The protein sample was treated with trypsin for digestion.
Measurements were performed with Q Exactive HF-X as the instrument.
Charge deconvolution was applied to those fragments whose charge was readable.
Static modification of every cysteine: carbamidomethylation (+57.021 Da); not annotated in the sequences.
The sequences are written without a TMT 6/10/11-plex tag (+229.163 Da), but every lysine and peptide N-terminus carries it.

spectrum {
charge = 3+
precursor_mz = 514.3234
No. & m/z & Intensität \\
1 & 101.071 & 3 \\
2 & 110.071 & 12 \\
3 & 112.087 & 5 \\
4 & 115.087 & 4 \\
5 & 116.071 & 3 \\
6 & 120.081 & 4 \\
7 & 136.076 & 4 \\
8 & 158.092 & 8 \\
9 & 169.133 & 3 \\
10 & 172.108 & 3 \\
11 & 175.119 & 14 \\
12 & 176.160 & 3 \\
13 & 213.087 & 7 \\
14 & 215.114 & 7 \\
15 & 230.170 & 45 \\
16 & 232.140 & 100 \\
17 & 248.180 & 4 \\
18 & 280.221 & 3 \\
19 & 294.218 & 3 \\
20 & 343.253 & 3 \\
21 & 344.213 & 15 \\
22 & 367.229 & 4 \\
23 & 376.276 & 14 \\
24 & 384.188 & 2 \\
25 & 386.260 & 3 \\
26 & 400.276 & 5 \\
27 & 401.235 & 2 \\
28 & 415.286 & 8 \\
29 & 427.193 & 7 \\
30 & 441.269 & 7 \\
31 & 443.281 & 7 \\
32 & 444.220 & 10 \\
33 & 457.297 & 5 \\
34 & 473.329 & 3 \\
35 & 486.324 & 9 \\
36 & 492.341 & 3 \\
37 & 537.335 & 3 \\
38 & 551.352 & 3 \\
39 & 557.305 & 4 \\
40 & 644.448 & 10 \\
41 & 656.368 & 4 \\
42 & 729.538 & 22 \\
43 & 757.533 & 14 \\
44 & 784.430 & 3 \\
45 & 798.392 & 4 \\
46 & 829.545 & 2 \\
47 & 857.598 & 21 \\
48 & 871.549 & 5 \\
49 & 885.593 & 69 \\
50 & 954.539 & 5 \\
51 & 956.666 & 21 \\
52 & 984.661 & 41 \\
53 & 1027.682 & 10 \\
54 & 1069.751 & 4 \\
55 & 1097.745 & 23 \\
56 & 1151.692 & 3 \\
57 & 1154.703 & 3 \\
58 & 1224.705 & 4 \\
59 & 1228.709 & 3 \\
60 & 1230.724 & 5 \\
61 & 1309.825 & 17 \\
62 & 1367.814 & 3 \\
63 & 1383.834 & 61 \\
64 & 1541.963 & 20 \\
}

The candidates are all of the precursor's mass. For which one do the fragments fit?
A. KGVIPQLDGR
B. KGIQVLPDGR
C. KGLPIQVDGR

Option: B; peptide: KGIQVLPDGR. Count the b and y ions that match: 6 for A, 14 for B and 8 for C.

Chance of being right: 99%
Labelled peaks:
| m/z | ion |
|---|---|
| 101.071 | Q immonium |
| 112.087 | R-NH3 immonium |
| 158.092 | y1-NH3 |
| 175.119 | y1 |
| 213.087 | int PD |
| 215.114 | y2-NH3 |
| 230.170 | cleaved tag |
| 232.140 | y2 |
| 294.218 | b1++ |
| 427.193 | y4-NH3 |
| 444.220 | y4 |
| 557.305 | y5 |
| 644.448 | b2 |
| 656.368 | y6 |
| 729.538 | a3 |
| 757.533 | b3 |
| 784.430 | y7 |
| 857.598 | a4 |
| 885.593 | b4 |
| 954.539 | y9 |
| 956.666 | a5 |
| 984.661 | b5 |
| 1069.751 | a6 |
| 1097.745 | b6 |
| 1309.825 | b8 |